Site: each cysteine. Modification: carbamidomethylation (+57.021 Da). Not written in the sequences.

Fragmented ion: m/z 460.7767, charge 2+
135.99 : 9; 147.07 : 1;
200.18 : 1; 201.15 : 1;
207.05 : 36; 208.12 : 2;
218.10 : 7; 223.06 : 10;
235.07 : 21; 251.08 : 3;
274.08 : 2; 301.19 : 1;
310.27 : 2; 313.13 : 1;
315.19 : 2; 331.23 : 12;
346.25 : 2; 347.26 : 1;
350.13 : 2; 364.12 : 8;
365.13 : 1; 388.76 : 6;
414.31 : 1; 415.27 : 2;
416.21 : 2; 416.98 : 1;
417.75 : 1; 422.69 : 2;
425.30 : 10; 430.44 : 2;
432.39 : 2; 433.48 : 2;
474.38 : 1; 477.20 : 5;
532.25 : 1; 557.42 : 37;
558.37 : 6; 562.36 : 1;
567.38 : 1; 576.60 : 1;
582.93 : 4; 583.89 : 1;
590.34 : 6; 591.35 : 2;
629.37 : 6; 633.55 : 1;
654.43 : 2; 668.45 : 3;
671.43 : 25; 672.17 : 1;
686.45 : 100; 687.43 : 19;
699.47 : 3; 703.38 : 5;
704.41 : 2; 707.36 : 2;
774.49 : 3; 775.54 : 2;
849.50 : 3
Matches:
1. AYELILAK - 99%
Modifications: none; Monoisotopic mass: 919.5379 Da; Explained intensity: 77%; Bonds covered: 7 of 7; Neutral mass: 919.539 Da
Assigned peaks: 135.99: imm Y, 207.05: a2, 218.10: y2, 223.06: y4 2+, 235.07: b2, 331.23: y3, 364.12: b3, 365.13: b3 isotope, 425.30: y7 2+, 477.20: b4, 557.42: y5, 558.37: y5 isotope, 590.34: b5, 591.35: b5 isotope, 668.45: y6-H2O, 686.45: y6, 687.43: y6 isotope, 703.38: b6, 704.41: b6 isotope, 774.49: b7, 775.54: b7 isotope, 849.50: y7

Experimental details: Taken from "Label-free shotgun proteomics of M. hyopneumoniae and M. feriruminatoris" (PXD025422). The study covers Mesomycoplasma hyopneumoniae 232 and Mycoplasma feriruminatoris. The sample: strain: 232; material: cells; medium: Hayflick medium without glucose with 0.5% sodium pyruvate; time: 48 h growth. Digest: trypsin. The mass spectrometer used was LTQ Orbitrap Velos, with CID as the fragmentation method. Low-resolution MS/MS; allow 0.5 m/z on fragment masses.